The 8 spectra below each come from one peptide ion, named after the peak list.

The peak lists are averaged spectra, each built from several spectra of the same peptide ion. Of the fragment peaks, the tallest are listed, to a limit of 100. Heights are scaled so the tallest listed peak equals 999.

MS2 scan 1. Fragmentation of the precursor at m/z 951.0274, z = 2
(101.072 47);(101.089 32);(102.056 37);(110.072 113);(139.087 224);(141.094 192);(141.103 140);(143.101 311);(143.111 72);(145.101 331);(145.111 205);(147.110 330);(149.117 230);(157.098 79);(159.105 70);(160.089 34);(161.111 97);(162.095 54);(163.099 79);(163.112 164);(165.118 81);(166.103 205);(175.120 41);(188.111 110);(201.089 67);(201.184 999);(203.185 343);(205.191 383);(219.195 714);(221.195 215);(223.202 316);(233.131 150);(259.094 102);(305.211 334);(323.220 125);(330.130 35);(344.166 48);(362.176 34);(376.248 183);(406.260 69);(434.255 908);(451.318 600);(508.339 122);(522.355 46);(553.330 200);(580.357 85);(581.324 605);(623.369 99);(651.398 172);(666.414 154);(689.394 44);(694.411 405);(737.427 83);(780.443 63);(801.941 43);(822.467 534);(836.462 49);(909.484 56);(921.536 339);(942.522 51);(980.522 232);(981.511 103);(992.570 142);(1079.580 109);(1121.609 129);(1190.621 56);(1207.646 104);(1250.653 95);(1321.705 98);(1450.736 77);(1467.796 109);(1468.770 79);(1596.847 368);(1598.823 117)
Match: (itraq8)-EFIQVAEEAEK(itraq8) (99%)
From protein: Phosphoserine aminotransferase (serC, P23721)
Fragment assignments: 451.318 is y1 +K(itraq8) | 580.357 is y2 +E | 651.398 is y3 +A | 780.443 is y4 +E | 909.484 is y5 +E | 980.522 is y6 +A | 1079.580 is y7 +V | 1207.646 is y8 +Q | 1467.796 is y10 +FI | 434.255 is b1 +(itraq8)-E | 581.324 is b2 +F | 694.411 is b3 +I | 822.467 is b4 +Q | 921.536 is b5 +V | 992.570 is b6 +A | 1121.609 is b7 +E | 1250.653 is b8 +E | 1321.705 is b9 +A | 1450.736 is b10 +E | 1190.621 is y8-NH3 | 406.260 is a1 | 553.330 is a2 | 666.414 is a3 | 942.522 is parent-NH3++ | 330.130 is int(AEE) | 101.072 is imm. Q | 102.056 is imm. E | 305.211 is whole tag | 981.511 is y6 isotope

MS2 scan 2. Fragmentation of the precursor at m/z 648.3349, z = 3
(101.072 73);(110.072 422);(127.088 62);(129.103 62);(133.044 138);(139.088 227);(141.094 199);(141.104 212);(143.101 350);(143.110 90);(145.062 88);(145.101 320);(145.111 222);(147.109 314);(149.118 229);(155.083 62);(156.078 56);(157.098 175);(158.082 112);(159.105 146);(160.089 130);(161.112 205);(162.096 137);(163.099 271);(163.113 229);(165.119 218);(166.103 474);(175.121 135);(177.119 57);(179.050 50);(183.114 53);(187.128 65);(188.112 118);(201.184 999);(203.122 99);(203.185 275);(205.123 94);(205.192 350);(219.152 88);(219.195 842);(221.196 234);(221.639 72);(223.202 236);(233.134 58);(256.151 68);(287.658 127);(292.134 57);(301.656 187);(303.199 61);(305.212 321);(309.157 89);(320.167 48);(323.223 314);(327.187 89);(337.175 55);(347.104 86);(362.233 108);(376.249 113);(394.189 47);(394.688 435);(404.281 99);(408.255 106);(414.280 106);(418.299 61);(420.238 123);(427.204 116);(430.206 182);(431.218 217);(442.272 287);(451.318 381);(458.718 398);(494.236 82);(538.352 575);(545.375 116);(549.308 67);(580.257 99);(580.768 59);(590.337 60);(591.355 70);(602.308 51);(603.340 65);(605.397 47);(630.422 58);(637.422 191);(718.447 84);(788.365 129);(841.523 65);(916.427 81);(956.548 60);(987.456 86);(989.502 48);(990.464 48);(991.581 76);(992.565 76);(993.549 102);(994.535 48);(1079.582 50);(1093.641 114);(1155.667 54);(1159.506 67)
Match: (itraq8)-HC(cam)ADAGAN(deam)GFVSK(itraq8) (99%)
From protein: DNA-binding transcriptional activator EvgA (evgA, P0ACZ4)
Fragment assignments: 451.318 is y1 +K(itraq8) | 538.352 is y2 +S | 637.422 is y3 +V | 841.523 is y5 +GF | 956.548 is y6 +N(deam) | 442.272 is b1 +(itraq8)-H | 221.639 is b1++ | 602.308 is b2 +C(cam) | 301.656 is b2++ | 337.175 is b3++ +A | 788.365 is b4 +D | 394.688 is b4++ | 430.206 is b5++ +A | 916.427 is b6 +G | 458.718 is b6++ | 987.456 is b7 +A | 494.236 is b7++ | 1159.506 is b9 +N(deam)G | 580.257 is b9++ | 414.280 is a1 | 347.104 is int(C(cam)AD) | 110.072 is imm. H | 133.044 is imm. C(cam) | 305.212 is whole tag | 580.768 is b9++ isotope

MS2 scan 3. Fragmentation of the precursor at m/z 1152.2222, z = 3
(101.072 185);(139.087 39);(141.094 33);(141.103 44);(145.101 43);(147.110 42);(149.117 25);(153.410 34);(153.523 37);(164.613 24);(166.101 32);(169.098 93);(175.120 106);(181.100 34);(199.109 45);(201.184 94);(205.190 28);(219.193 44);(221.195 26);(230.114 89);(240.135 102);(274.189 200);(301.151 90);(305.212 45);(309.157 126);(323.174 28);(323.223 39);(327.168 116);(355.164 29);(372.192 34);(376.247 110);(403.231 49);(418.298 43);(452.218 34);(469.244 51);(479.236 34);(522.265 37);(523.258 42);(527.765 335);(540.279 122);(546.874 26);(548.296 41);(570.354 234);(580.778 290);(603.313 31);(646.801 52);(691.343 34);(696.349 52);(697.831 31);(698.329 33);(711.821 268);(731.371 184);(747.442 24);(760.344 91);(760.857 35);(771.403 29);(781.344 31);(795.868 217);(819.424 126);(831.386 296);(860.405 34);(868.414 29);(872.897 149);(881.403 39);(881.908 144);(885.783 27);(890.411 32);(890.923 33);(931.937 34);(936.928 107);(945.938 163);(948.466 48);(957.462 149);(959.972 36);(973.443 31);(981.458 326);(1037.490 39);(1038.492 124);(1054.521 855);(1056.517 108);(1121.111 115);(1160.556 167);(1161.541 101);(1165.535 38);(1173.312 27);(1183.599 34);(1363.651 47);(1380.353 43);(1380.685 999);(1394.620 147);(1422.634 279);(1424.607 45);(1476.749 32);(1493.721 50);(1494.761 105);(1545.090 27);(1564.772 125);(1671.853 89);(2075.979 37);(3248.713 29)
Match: (itraq8)-AGDRDEPDMMPAATQALPTQPPEGAAEEVR (99%)
From protein: Cell division protein DedD (dedD, P09549)
Fragment assignments: 175.120 is y1 +R | 274.189 is y2 +V | 403.231 is y3 +E | 603.313 is y5 +AE | 731.371 is y7 +GA | 860.405 is y8 +E | 957.462 is y9 +P | 479.236 is y9++ | 1054.521 is y10 +P | 527.765 is y10++ | 1380.685 is y13 +PTQ | 376.247 is b1 +(itraq8)-A | 548.296 is b3 +GD | 819.424 is b5 +RD | 948.466 is b6 +E | 523.258 is b7++ +P | 1160.556 is b8 +D | 580.778 is b8++ | 1422.634 is b10 +MM | 711.821 is b10++ | 760.344 is b11++ +P | 795.868 is b12++ +A | 831.386 is b13++ +A | 881.908 is b14++ +T | 945.938 is b15++ +Q | 981.458 is b16++ +A | 1037.490 is y10-NH3 | 1165.535 is y11-NH3 | 1363.651 is y13-NH3 | 1476.749 is y14-NH3 | 959.972 is y19-NH3++ | 872.897 is b14-H2O++ | 936.928 is b15-H2O++ | 141.103 is int(PA-CO) | 169.098 is int(PA) | 181.100 is int(PT-H2O) | 199.109 is int(PT) | 230.114 is int(TQ) | 240.135 is int(PAA) | 301.151 is int(ATQ) | 309.157 is int(PTQ-H2O) | 323.174 is int(QPP) | 327.168 is int(PTQ) | 355.164 is int(PEGA) | 372.192 is int(AATQ) | 452.218 is int(QPPE) | 469.244 is int(PAATQ) | 540.279 is int(PAATQA) | 101.072 is imm. Q | 305.212 is whole tag | 760.857 is b11++ isotope | 1161.541 is b8 isotope

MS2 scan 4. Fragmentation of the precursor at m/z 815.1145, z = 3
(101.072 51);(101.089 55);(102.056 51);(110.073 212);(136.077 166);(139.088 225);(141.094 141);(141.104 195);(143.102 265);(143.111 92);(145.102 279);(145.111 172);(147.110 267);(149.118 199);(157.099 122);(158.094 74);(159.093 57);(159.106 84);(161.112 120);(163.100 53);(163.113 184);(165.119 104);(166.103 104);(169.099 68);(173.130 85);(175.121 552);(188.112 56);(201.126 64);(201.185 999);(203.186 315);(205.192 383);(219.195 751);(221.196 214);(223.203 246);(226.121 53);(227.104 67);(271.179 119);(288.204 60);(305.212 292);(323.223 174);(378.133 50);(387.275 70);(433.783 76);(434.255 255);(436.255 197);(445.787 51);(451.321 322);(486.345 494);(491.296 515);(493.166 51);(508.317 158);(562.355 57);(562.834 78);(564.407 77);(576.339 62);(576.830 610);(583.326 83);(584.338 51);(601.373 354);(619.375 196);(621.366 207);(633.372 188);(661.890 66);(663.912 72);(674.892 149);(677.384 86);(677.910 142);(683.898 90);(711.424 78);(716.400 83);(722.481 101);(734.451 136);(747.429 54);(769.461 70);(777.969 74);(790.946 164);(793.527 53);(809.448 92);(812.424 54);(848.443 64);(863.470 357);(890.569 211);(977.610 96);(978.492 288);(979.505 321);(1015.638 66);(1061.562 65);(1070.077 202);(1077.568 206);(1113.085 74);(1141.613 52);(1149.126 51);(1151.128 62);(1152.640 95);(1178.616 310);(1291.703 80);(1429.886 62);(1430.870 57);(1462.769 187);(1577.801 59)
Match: (itraq8)-EK(itraq8)DGNITVDFDDVVIR (99%)
From protein: NAD(P) transhydrogenase subunit alpha (pntA, P07001)
Fragment assignments: 175.121 is y1 +R | 288.204 is y2 +I | 387.275 is y3 +V | 486.345 is y4 +V | 601.373 is y5 +D | 716.400 is y6 +D | 863.470 is y7 +F | 978.492 is y8 +D | 1077.568 is y9 +V | 1178.616 is y10 +T | 1291.703 is y11 +I | 1462.769 is y13 +GN | 1577.801 is y14 +D | 434.255 is b1 +(itraq8)-E | 433.783 is b2++ +K(itraq8) | 491.296 is b3++ +D | 1152.640 is b5 +GN | 576.830 is b5++ | 633.372 is b6++ +I | 683.898 is b7++ +T | 790.946 is b9++ +VD | 979.505 is b12++ +FDD | 158.094 is y1-NH3 | 271.179 is y2-NH3 | 584.338 is y5-NH3 | 674.892 is b7-H2O++ | 1070.077 is b14-NH3++ | 809.448 is parent-NH3+++ | 378.133 is int(DFD) | 493.166 is int(DFDD) | 102.056 is imm. E | 305.212 is whole tag

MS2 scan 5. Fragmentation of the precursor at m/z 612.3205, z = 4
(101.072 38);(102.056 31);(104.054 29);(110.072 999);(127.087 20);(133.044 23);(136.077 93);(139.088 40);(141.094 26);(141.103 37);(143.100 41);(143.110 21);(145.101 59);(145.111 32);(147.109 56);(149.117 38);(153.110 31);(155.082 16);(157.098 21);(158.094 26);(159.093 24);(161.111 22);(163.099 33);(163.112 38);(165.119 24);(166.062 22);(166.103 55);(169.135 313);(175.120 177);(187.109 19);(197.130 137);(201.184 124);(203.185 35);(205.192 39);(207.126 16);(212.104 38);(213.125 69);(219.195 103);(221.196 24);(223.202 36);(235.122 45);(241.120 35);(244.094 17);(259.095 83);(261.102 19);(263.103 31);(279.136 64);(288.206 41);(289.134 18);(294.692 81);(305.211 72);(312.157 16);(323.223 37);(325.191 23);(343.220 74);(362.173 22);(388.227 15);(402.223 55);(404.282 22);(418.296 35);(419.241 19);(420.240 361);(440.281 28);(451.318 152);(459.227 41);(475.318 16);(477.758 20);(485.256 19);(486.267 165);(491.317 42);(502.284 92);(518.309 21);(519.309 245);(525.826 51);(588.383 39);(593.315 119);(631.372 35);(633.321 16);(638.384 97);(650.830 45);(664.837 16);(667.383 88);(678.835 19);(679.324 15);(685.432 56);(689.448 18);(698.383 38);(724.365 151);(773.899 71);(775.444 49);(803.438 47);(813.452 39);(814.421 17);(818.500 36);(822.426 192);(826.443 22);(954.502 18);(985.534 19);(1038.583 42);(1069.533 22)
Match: (itraq8)-DVFHPVFDVDQQGRPVMR (99%)
From protein: Glutarate 2-hydroxylase (glaH, P76621)
Fragment assignments: 175.120 is y1 +R | 502.284 is y4 +PVM | 486.267 is y8++ | 593.315 is y10++ +VD | 650.830 is y11++ +D | 724.365 is y12++ +F | 773.899 is y13++ +V | 822.426 is y14++ +P | 420.240 is b1 +(itraq8)-D | 519.309 is b2 +V | 803.438 is b4 +FH | 402.223 is b4++ | 158.094 is y1-NH3 | 289.134 is y2-NH3 | 485.256 is y4-NH3 | 698.383 is y6-NH3 | 826.443 is y7-NH3 | 954.502 is y8-NH3 | 477.758 is y8-NH3++ | 1069.533 is y9-NH3 | 491.317 is a2 | 638.384 is a3 | 775.444 is a4 | 169.135 is int(PV-CO) | 197.130 is int(PV) | 207.126 is int(HP-CO) | 235.122 is int(HP) | 244.094 is int(DQ) | 263.103 is int(FD) | 362.173 is int(VFD) | 459.227 is int(PVFD) | 101.072 is imm. Q | 104.054 is imm. M | 110.072 is imm. H | 305.211 is whole tag

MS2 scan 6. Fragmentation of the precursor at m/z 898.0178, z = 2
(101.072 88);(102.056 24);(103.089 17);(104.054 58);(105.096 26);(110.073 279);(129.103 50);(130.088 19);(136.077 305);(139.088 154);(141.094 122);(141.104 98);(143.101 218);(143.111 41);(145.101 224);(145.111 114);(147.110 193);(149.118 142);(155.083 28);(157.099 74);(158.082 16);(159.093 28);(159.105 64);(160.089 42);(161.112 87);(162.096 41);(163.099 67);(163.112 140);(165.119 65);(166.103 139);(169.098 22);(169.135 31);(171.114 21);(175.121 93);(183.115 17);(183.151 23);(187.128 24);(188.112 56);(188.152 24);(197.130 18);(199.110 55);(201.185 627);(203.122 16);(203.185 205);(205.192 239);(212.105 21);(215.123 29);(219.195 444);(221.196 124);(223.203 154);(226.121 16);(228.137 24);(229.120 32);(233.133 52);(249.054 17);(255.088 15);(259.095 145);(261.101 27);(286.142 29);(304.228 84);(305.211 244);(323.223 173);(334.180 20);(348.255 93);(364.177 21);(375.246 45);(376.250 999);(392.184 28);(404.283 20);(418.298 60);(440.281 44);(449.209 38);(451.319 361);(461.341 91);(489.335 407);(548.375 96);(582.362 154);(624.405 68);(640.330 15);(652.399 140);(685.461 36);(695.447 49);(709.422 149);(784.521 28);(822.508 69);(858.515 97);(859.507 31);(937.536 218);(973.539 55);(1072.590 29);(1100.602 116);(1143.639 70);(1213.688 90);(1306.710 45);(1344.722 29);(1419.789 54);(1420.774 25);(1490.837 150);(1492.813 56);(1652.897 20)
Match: (itraq8)-ALYGIDYLMK(itraq8) (99%)
From protein: Formate acetyltransferase 1 (pflB, P09373)
Fragment assignments: 451.319 is y1 +K(itraq8) | 582.362 is y2 +M | 695.447 is y3 +L | 858.515 is y4 +Y | 973.539 is y5 +D | 1143.639 is y7 +GI | 1306.710 is y8 +Y | 1419.789 is y9 +L | 376.250 is b1 +(itraq8)-A | 489.335 is b2 +L | 652.399 is b3 +Y | 709.422 is b4 +G | 822.508 is b5 +I | 937.536 is b6 +D | 1100.602 is b7 +Y | 1213.688 is b8 +L | 1344.722 is b9 +M | 348.255 is a1 | 461.341 is a2 | 624.405 is a3 | 1072.590 is a7 | 286.142 is int(GID) | 334.180 is int(LYG) | 392.184 is int(IDY) | 449.209 is int(YGID) | 104.054 is imm. M | 136.077 is imm. Y | 305.211 is whole tag | 859.507 is y4 isotope | 1420.774 is y9 isotope

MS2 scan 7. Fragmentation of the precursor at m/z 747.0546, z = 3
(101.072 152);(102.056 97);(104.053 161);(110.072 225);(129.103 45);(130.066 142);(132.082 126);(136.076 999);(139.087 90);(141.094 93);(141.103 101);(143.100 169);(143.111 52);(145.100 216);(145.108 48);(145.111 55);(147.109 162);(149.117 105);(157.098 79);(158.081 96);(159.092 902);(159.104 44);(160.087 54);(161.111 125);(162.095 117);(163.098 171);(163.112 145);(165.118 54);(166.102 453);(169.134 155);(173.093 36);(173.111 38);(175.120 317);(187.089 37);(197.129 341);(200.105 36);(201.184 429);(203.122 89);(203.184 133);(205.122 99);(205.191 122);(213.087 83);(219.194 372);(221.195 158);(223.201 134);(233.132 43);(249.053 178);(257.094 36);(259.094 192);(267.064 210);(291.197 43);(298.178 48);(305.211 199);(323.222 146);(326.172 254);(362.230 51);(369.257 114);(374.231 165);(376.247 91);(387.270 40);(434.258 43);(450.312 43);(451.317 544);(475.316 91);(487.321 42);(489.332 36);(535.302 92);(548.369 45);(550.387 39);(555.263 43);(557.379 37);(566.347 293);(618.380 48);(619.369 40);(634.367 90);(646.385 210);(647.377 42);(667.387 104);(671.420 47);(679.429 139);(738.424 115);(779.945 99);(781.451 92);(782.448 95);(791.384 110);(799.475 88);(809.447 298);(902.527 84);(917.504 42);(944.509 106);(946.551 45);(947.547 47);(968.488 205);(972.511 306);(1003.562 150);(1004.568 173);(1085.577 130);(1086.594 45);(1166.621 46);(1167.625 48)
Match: (itraq8)-GLGGGYYLWN(deam)DATDK(itraq8) (99%)
From protein: MltA-interacting protein (mipA, P0A908)
Fragment assignments: 451.317 is y1 +K(itraq8) | 566.347 is y2 +D | 667.387 is y3 +T | 738.424 is y4 +A | 968.488 is y6 +N(deam)D | 362.230 is b1 +(itraq8)-G | 475.316 is b2 +L | 646.385 is b5 +GGG | 809.447 is b6 +Y | 972.511 is b7 +Y | 1085.577 is b8 +L | 618.380 is a5 | 781.451 is a6 | 944.509 is a7 | 136.076 is imm. Y | 159.092 is imm. W | 305.211 is whole tag | 1086.594 is b8 isotope

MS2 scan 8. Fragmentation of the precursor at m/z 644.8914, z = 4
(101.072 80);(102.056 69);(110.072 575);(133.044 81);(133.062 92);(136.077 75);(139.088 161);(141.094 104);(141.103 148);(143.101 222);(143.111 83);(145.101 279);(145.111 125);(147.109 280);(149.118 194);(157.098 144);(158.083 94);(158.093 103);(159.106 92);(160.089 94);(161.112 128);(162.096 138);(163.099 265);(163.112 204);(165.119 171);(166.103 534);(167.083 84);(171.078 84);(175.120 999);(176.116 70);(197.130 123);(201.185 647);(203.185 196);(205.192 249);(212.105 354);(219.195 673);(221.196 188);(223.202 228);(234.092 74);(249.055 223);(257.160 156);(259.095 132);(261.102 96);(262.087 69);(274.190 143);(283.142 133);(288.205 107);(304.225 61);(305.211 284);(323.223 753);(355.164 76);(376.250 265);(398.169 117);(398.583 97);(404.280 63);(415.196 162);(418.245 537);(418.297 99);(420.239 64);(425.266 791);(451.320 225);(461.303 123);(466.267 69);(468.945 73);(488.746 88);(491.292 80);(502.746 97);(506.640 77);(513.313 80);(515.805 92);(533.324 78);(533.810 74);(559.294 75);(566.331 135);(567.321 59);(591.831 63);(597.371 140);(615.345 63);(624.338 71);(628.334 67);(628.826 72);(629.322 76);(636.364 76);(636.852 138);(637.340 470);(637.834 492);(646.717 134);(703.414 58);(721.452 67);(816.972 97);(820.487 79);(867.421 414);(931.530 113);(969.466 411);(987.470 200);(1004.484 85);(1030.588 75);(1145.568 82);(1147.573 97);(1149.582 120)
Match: (itraq8)-AHFTK(itraq8)PNIVIK(itraq8)PNAN (90%)
Fragment assignments: 133.062 is y1 +N | 415.196 is y4 +PNA | 376.250 is b1 +(itraq8)-A | 513.313 is b2 +H | 257.160 is b2++ | 597.371 is b5++ +FTK(itraq8) | 398.583 is b5+++ | 468.945 is b7+++ +PN | 506.640 is b8+++ +I | 721.452 is b11+++ +VIK(itraq8) | 398.169 is y4-NH3 | 110.072 is imm. H | 305.211 is whole tag

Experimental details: The sample was obtained from Escherichia coli. Fragmentation technique: HCD.